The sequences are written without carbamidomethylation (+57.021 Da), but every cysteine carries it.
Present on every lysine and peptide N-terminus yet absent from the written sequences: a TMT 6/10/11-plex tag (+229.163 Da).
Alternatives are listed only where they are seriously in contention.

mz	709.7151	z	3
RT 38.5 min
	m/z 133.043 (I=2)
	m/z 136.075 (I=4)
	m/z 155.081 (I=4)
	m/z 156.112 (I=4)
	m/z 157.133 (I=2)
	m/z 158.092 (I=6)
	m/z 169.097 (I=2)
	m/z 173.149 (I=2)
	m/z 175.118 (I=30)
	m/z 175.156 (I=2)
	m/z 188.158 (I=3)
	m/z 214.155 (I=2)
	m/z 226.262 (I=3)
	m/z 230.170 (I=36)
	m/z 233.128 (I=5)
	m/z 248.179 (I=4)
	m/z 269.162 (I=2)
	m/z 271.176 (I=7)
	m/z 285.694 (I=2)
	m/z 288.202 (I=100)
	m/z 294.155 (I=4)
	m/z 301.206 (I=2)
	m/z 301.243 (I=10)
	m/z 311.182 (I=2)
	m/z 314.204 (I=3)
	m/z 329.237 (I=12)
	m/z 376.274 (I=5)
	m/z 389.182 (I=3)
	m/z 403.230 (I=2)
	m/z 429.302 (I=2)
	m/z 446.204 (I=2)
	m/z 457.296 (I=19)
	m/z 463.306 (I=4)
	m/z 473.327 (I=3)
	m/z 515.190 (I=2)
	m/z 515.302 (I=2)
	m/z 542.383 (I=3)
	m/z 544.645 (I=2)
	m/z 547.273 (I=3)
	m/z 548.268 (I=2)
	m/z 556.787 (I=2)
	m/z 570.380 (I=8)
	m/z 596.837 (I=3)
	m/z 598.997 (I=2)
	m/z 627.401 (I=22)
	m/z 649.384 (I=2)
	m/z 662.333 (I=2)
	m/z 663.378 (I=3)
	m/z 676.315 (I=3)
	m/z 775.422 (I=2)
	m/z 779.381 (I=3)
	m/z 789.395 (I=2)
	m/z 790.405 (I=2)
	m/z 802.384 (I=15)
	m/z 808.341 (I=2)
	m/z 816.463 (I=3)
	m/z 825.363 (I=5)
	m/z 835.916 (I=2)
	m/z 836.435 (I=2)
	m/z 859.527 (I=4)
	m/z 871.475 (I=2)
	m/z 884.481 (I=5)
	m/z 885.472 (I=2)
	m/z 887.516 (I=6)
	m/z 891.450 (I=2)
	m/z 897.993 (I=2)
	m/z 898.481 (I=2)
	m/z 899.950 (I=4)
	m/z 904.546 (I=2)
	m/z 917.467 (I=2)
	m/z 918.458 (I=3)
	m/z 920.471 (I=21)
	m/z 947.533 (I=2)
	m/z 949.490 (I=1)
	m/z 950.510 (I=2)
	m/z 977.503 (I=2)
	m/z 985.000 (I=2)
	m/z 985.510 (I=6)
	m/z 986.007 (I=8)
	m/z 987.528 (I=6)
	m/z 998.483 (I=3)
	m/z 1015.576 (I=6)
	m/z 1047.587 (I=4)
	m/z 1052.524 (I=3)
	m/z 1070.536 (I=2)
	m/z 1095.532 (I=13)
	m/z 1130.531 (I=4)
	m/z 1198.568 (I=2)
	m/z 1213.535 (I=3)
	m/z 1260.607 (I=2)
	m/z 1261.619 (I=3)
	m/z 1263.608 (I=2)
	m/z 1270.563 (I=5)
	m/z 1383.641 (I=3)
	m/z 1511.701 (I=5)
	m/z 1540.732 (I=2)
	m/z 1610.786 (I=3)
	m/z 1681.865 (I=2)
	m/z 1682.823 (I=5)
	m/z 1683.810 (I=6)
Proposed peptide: VQLGPYQPGRPAACDLR [99%]
Chemical formula: C90[13C]4H152N27[15N]O26S | Mass error: -1.1 ppm | Intensity explained: 66% | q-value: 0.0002 | Source protein: FERM domain-containing protein 8 (FRMD8, Q9BZ67) | Location: 178-194 | Organism: Homo sapiens | Order taken from the database: P5-Y6, P8-R10, P11-C14
Peaks accounted for: {"133.043": "C(cam) immonium", "136.075": "Y immonium", "155.081": "internal GP", "158.092": "y1-NH3", "169.097": "internal PA", "175.118": "y1", "230.170": "intact tag", "271.176": "y2-NH3", "288.202": "y2", "301.243": "a1", "311.182": "internal PGR", "329.237": "b1", "389.182": "internal PYQ", "403.230": "y3", "429.302": "a2", "446.204": "internal GPYQ", "457.296": "b2", "515.190": "internal PAACD", "542.383": "a3", "548.268": "y10-NH3^2+", "556.787": "y10^2+", "570.380": "b3", "627.401": "b4", "663.378": "b10^2+", "779.381": "y14^2+", "802.384": "y7", "835.916": "y15^2+", "859.527": "a6", "887.516": "b6", "899.950": "y16^2+", "920.471": "b15^2+", "998.483": "y9-NH3", "1015.576": "b7", "1095.532": "y10-NH3", "1540.732": "y14-NH3"}

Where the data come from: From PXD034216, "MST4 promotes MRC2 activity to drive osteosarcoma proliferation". Taxonomy: Homo sapiens. Recorded for this sample: strain: SaOS-2; material: osteosarcoma cells; tmt mix: MST4 overexpression and empty vector control, three replicates each. Proteins were proteolysed with trypsin. The instrument was Orbitrap Fusion, and the fragmentation method was HCD.